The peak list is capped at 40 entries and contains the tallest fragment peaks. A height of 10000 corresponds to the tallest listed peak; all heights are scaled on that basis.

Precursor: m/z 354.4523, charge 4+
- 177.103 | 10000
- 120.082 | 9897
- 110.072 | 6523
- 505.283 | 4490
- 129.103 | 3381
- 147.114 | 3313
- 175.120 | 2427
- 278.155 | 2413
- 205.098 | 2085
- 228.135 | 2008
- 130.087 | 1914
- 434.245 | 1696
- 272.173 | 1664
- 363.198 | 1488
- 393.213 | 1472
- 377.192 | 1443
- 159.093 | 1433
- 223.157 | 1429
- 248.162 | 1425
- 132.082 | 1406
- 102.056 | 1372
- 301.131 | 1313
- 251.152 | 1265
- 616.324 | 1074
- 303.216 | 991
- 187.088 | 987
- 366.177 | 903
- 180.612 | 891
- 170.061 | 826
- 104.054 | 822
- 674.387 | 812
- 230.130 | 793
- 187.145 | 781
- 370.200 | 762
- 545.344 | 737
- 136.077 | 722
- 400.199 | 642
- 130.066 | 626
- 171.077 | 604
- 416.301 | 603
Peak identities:
147.114: y1+
248.162: y2+
251.152: b2+
616.324: b5+
377.192: b6++
129.103: y1-H2O+
130.087: y1-NH3+
370.200: b3-H2O+
223.157: a2+
366.177: internal-HLD
110.072: imm(H)
Hits:
1. HIHLDHISTLTK, very likely, 90%
PTMs: none
Elemental formula: C63H103N19O18
Cleavages seen: 5 of 11
Taxon: Candida albicans
Observed mass: 1413.780 Da
Order taken from the database: H1-I2, H3-D5, I7-L10

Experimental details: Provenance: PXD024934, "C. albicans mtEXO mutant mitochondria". Taxonomy: Candida albicans. The sample: material: isolated mitochondria; extract: FASP trypsin digest. For digestion, trypsin was used. The peptide ions were fragmented by HCD; the mass spectrometer was LTQ Orbitrap Elite.